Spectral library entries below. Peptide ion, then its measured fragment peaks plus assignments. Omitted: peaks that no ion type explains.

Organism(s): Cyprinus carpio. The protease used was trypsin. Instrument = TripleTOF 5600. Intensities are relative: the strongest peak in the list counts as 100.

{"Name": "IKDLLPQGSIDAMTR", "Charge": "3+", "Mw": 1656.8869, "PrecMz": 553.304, "Mz": [175.1223, 226.1203, 229.1166, 242.1907, 259.1377, 276.1699, 339.1983, 342.2039, 357.2161, 407.2091, 470.2967, 478.2425, 529.2505, 529.7509, 538.2634, 583.3828, 593.2711, 680.4366, 706.3529, 793.3858, 832.4010, 850.4119, 934.5427, 952.5421, 961.4434, 978.4830, 1075.5176], "rel_int": [7, 23, 17, 5, 6, 11, 7, 7, 13, 14, 27, 74, 7, 14, 32, 46, 92, 9, 39, 19, 11, 100, 7, 24, 16, 14, 10], "label": ["y1", "int(PQ)", "int(DL)", "b2", "y2-NH3", "y2", "b3-H2O", "int(DLL)", "b3", "y3", "b4", "y4", "y10-H2O++", "y10-NH3++", "y10++", "b5", "y5", "b6", "y6", "y7", "y8-H2O", "y8", "b9-H2O", "b9", "y9-NH3", "y9", "y10"]}
Certainty: 99%